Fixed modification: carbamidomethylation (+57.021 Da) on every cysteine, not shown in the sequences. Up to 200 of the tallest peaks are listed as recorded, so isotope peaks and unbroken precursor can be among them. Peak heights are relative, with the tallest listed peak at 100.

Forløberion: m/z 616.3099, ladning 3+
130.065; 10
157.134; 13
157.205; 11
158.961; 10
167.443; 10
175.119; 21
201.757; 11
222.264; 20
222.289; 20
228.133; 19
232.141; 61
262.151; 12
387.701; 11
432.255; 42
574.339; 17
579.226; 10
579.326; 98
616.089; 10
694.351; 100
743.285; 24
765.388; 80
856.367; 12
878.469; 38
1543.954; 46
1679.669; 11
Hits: {"TPEDNADLLIADFGLSR": "99%"}
Molecular formula: C80H127N21O29
Theoretical neutral mass: 1845.9109 Da
Mass error: -1.6 ppm
Bonds covered: 9 of 16
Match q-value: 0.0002
Observed mass: 1845.908 Da
Residues whose order the peaks leave open: T1-D7, G14-L15
Fragment assignments:
| m/z | ion |
|---|---|
| 175.119 | y1 |
| 262.151 | y2 |
| 432.255 | y4 |
| 579.326 | y5 |
| 694.351 | y6 |
| 743.285 | b7 |
| 765.388 | y7 |
| 856.367 | b8 |
| 878.469 | y8 |

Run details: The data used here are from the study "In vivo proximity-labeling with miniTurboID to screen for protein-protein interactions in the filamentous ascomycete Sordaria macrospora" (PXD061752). The analysed material came from Sordaria macrospora. Recorded for this sample: material: mycelium, biotin affinity-enriched proteins; medium: Biomalt maize medium. The proteins had been digested by trypsin. The mass spectrometer was Q Exactive HF. Processing: isotope clusters collapsed and converted to charge 1; other peaks left as measured.